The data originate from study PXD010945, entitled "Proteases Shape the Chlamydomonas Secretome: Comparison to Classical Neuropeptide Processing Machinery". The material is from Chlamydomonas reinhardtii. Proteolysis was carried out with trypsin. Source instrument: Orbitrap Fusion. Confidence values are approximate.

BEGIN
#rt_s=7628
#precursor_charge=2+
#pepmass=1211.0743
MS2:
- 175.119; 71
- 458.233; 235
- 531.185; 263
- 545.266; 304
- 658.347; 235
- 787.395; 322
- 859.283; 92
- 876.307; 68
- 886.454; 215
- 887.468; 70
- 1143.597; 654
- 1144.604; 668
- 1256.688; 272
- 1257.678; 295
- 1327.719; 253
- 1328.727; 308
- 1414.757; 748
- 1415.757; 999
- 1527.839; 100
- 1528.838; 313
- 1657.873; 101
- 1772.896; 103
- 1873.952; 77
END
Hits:
* EASNM[+15.9949]TDEISALGSLVELSGPER | secure
Modified residues: oxidation on M5; Error: -1.5 ppm; Intensity explained: 84%; Backbone bonds with an ion: 11 of 22; From protein: Uncharacterized protein (CHLRE_04g213250v5, A0A2K3DTW7); Protein's organism: Chlamydomonas reinhardtii; Observed mass: 2420.134 Da
Peaks accounted for: y1 (175.119); y4 (458.233); y5 (545.266); y6 (658.347); y7 (787.395); y8 (886.454); y11 (1143.597); y12 (1256.688); y13 (1327.719); y14 (1414.757); y15 (1527.839); b5-H2O (531.185); b8-H2O (876.307); y11 M+1 (1144.604); y13 M+1 (1328.727); y14 M+1 (1415.757)